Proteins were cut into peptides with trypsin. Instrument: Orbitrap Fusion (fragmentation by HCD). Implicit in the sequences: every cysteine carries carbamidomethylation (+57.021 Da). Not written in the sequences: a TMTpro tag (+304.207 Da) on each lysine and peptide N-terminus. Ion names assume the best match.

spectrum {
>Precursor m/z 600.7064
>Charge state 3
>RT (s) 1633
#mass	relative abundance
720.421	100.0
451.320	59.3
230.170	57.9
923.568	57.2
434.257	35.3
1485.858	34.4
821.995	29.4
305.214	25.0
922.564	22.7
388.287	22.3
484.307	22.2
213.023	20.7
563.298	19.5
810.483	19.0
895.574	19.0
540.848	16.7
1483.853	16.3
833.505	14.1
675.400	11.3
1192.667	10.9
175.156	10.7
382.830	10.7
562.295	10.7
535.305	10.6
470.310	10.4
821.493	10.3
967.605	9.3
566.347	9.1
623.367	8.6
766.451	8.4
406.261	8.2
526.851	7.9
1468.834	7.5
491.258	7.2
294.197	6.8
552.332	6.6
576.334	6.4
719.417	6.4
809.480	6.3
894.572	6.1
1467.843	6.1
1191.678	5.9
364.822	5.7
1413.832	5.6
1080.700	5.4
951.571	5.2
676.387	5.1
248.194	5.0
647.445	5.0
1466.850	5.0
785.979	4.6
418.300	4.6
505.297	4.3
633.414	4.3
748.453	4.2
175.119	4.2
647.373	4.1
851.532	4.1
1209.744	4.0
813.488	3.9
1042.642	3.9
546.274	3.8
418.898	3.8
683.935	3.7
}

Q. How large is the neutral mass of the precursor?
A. 1799.097 Da. Working: subtract the proton mass 1.00728 from the m/z, then multiply by 3.

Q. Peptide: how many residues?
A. Peptide length = 8 residues.

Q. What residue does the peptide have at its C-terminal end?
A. Residue: lysine (K).

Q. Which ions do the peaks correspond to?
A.
305.214	cleaved tag
406.261	a1
434.257	b1
451.320	y1
484.307	b3^2+
535.305	b2
540.848	b4^2+
566.347	y2
623.367	y3
647.445	int. TKL
675.400	b7^2+
683.935	y7^2+
720.421	y4
833.505	y5
967.605	b3
1080.700	b4

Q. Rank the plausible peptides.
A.
#1 ETKLPGDK: 99%